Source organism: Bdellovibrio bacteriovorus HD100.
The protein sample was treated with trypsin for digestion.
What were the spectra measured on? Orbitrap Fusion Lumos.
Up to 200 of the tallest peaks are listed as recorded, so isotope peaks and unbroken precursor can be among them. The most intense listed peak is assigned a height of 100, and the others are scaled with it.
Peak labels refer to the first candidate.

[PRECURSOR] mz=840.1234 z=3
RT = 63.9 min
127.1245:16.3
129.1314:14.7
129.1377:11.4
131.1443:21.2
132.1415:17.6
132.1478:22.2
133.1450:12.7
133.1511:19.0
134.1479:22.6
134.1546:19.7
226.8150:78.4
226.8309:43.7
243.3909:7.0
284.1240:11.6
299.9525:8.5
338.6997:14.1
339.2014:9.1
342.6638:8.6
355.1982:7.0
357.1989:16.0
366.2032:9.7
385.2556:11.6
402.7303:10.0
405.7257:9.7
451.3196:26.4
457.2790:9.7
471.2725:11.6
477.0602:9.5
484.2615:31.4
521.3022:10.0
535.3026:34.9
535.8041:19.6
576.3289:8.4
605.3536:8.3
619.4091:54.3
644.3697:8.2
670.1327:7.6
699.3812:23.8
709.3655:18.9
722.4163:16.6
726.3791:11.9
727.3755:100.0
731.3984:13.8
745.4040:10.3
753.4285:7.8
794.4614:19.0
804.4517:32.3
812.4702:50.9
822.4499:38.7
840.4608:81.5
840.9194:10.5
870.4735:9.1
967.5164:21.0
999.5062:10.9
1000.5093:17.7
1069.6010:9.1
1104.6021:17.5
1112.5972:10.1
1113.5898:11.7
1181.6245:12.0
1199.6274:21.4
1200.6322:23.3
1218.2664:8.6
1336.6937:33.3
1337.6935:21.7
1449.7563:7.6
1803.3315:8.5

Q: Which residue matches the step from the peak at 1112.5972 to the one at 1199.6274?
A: Subtraction gives 87.0302, which matches the residue mass of serine (S) (87.0320).

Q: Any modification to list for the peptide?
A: Affirmative: a TMTpro tag on the N-terminus.

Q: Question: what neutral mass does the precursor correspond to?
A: 2517.348 Da, found by subtracting 1.00728 from the m/z and multiplying the difference by 3.

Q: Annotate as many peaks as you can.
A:
385.2556,y3
870.4735,y7
999.5062,y8
1112.5972,y9
1199.6274,y10
1336.6937,y11
1449.7563,y12
644.3697,b3
731.3984,b4
366.2032,b4^2
471.2725,b6^2
1069.6010,b7
535.3026,b7^2
1181.6245,y10-18
357.1989,b4-18^2
405.7257,b5-18^2
339.2014,internal PIQ
127.1245,tag reporter
129.1314,tag reporter
129.1377,tag reporter
131.1443,tag reporter
132.1415,tag reporter
132.1478,tag reporter
133.1450,tag reporter
133.1511,tag reporter
134.1479,tag reporter
134.1546,tag reporter
535.8041,b7^2+i
1200.6322,y10+i
1337.6935,y11+i

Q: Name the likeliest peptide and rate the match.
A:
  [+304.2071]-THTSPIQIHSLENEELPLR (prob. 99%)

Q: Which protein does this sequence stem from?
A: Phenylalanine--tRNA ligase alpha subunit (pheS, Q6MMJ2), residues 170 to 188.

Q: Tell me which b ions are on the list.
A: b3, b4, b6 and b7.

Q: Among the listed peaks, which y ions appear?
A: y3, y7, y8, y9, y10, y11 and y12.

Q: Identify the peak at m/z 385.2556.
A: It is y3 at m/z 385.2556: the last 3 residues (PLR), charge 1+.